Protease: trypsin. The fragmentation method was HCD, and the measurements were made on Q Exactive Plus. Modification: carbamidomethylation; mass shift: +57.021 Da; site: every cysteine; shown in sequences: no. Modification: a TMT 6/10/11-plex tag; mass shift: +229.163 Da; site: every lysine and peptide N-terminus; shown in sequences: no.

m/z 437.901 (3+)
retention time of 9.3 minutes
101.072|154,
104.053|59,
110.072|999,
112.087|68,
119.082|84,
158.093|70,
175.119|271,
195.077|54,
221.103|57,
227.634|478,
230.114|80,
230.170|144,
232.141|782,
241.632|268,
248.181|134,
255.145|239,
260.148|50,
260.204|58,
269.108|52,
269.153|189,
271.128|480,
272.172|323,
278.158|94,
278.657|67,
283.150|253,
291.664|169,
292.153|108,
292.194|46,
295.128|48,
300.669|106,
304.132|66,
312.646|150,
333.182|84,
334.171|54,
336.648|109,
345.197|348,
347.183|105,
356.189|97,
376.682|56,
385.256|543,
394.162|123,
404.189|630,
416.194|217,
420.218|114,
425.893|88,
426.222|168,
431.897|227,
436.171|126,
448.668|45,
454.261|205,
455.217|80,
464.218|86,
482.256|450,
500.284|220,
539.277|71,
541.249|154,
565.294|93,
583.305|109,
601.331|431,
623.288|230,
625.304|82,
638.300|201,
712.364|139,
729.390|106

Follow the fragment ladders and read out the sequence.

Precursor at m/z 437.901 and 3+, hence neutral mass 1310.681 Da.

y-ion series, C-terminus onward, starting at 19.018 (water plus a proton):
y1 175.119: +156.101 = R
y2 272.172: +97.053 = P
y3 385.256: +113.084 = L/I
y4 500.284: +115.028 = D
y5 601.331: +101.047 = T
y6 729.390: +128.059 = Q
From the final y ion to the full peptide (MH+): 582.30 = a gap, left open

b series read N-terminus first; origin at a proton (1.007):
b1 345.197: +344.190 = D with the terminal +229.16
b2 482.256: +137.059 = H
b3 583.305: +101.049 = T

Matched to DHTQTDIPR, 1310.678 Da calc. The ladders do not distinguish L from I.

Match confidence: almost certain
Identified fragments:
175.119,y(1)+
272.172,y(2)+
385.256,y(3)+
500.284,y(4)+
601.331,y(5)+
729.390,y(6)+
345.197,b(1)+
482.256,b(2)+
241.632,b(2)++
583.305,b(3)+
292.153,b(3)++
356.189,b(4)++
464.218,b(6)++
158.093,y(1)-NH3+
255.145,y(2)-NH3+
712.364,y(6)-NH3+
565.294,b(3)-H2O+
283.150,b(3)-H2O++
347.183,b(4)-H2O++
455.217,b(6)-H2O++
454.261,a(2)+
431.897,prec-H2O+++
230.114,TQ internal
101.072,Q immonium
110.072,H immonium
112.087,R-NH3 immonium
230.170,whole tag